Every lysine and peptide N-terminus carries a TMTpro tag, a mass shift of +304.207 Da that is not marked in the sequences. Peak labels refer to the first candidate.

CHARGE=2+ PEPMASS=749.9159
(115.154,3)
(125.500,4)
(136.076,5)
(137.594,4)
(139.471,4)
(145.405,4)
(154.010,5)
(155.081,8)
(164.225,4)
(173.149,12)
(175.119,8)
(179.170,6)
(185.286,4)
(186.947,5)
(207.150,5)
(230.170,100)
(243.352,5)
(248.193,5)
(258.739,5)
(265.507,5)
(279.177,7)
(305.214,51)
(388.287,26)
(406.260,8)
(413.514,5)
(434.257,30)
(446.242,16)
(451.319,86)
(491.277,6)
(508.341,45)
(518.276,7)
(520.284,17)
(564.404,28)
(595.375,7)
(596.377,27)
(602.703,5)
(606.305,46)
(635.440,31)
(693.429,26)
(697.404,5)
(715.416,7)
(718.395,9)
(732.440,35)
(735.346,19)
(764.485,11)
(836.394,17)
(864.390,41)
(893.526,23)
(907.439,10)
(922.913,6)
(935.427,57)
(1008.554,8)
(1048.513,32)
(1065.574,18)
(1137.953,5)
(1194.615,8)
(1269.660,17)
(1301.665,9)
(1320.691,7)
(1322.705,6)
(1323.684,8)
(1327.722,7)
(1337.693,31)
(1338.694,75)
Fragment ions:
451.319: y1 +K
564.404: y2 +L
635.440: y3 +A
764.485: y4 +E
893.526: y5 +E
1008.554: y6 +D
1065.574: y7 +G
434.257: b1 +E
491.277: b2 +G
606.305: b3 +D
735.346: b4 +E
864.390: b5 +E
935.427: b6 +A
1048.513: b7 +L
406.260: a1
836.394: a5
305.214: whole tag
Candidate: EGDEEALK
Conf.: 99%
Monoisotopic mass: 1497.8172 Da
Intensity explained: 45%
Precursor neutral mass: 1497.817 Da

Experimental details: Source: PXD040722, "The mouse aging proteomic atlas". The sample comes from Mus musculus. Sample details: strain: C57BL/6J; genotype: wild type; mixed in run: ages 6, 15, 24 and 30 months. Protease used: trypsin. The instrument was Orbitrap Fusion Lumos.